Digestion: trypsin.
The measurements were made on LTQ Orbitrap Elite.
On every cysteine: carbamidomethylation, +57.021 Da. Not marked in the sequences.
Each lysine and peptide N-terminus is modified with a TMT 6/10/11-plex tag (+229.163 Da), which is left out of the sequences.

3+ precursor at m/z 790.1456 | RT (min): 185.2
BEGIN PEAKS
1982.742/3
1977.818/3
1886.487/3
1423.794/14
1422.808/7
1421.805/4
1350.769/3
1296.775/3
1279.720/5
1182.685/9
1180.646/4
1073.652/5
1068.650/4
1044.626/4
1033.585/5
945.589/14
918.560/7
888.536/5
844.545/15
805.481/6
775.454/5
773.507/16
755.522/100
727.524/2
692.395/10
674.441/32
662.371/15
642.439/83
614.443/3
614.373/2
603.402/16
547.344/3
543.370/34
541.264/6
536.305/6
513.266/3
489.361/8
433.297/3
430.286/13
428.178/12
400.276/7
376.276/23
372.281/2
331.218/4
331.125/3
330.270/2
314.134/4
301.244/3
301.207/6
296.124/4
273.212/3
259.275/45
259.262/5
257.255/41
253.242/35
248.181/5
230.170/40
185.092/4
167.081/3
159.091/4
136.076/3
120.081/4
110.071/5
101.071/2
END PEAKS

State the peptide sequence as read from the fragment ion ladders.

With m/z 790.1456 and charge 3+, the precursor has a neutral mass of 2367.415 Da.

Beginning at water plus a proton (19.018), read the y ions from the C-terminus:
y1 376.276: +357.258 = K(+229.16)
y2 489.361: +113.085 = L/I
y3 603.402: +114.041 = N
y4 674.441: +71.039 = A
y5 773.507: +99.066 = V
y6 844.545: +71.038 = A
y7 945.589: +101.044 = T
y8 1073.652: +128.063 = Q
Subtracting the last y ion from MH+: 1294.77 = an unassigned stretch

Reading the b ions from the N-terminus, with a proton (1.007) as the start:
b1 331.218: +330.211 = T with the terminal +229.16
b2 430.286: +99.068 = V
b3 543.370: +113.084 = L/I
b4 642.439: +99.069 = V
b5 755.522: +113.083 = L/I
b 1068.650: +313.128 = an unassigned stretch
b 1182.685: +114.035 = N

b 1182.685 plus y 1073.652 differs from the neutral mass plus two protons by 113.09 = L/I

Result: TVLVL[313.128]NLQTAVANLK, incomplete where a mass is shown. Each L may be isoleucine.

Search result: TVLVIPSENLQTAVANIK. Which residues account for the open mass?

Gap 313.128 -> PSE (313.127)
Its calculated mass is 2367.414 Da, and the precursor gives 2367.415.

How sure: high
Annotated peaks:
* 101.07 = imm Q
* 167.08 = int(PS-H2O)
* 185.09 = int(PS)
* 230.17 = intact tag
* 296.12 = int(PSE-H2O)
* 314.13 = int(PSE)
* 331.13 = int(SEN)
* 331.22 = b(1)
* 376.28 = y(1)
* 428.18 = int(PSEN)
* 430.29 = b(2)
* 489.36 = y(2)
* 541.26 = int(PSENL)
* 543.37 = b(3)
* 603.40 = y(3)
* 614.44 = a(4)
* 642.44 = b(4)
* 674.44 = y(4)
* 727.52 = a(5)
* 755.52 = b(5)
* 773.51 = y(5)
* 844.55 = y(6)
* 945.59 = y(7)
* 1068.65 = b(8)
* 1073.65 = y(8)
* 1182.69 = b(9)